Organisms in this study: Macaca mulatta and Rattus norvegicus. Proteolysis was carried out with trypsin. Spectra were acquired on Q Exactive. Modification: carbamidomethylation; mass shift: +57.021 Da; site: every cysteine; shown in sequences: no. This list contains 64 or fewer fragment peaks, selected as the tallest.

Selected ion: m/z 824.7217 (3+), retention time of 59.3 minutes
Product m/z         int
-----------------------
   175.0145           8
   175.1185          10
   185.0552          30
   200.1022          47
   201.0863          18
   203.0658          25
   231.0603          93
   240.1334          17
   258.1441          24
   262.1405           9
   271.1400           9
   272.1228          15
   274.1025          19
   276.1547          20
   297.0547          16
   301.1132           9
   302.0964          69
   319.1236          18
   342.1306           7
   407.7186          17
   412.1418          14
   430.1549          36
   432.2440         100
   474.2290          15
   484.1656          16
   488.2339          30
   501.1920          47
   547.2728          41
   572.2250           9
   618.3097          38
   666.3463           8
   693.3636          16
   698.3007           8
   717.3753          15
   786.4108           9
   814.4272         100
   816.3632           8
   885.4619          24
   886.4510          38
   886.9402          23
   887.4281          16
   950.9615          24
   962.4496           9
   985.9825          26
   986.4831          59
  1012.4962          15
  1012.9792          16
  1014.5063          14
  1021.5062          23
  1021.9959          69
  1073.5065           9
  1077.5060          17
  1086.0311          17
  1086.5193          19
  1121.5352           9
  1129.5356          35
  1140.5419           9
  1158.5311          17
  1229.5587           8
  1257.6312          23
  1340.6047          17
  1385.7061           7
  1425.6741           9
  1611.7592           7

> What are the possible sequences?
DDAQAAEAEAN(+0.98)KKDEAPVADGVEK [0.95]

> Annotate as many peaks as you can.
276.1547: y(2) | 432.2440: y(4) | 547.2728: y(5) | 618.3097: y(6) | 717.3753: y(7) | 814.4272: y(8) | 407.7186: y(8)^2 | 885.4619: y(9) | 1014.5063: y(10) | 1129.5356: y(11) | 1257.6312: y(12) | 1385.7061: y(13) | 693.3636: y(13)^2 | 950.9615: y(18)^2 | 986.4831: y(19)^2 | 1021.9959: y(20)^2 | 1086.0311: y(21)^2 | 1121.5352: y(22)^2 | 231.0603: b(2) | 302.0964: b(3) | 430.1549: b(4) | 501.1920: b(5) | 572.2250: b(6) | 258.1441: y(2)-H2O | 1012.9792: y(20)-H2O^2 | 1077.5060: y(21)-NH3^2 | 412.1418: b(4)-H2O | 484.1656: b(5)-NH3 | 203.0658: a(2) | 274.1025: a(3) | 200.1022: internal AQ | 201.0863: internal AE | 271.1400: internal AQA | 272.1228: internal AAE

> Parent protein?
Neuromodulin (EGK_11312, G7MKD0, Macaca mulatta), residues 94 to 117; number of other genes with the same peptide: 1.

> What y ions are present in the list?
y2, y4, y5, y6, y7, y8, y9, y10, y11, y12, y13, y18, y19, y20, y21 and y22.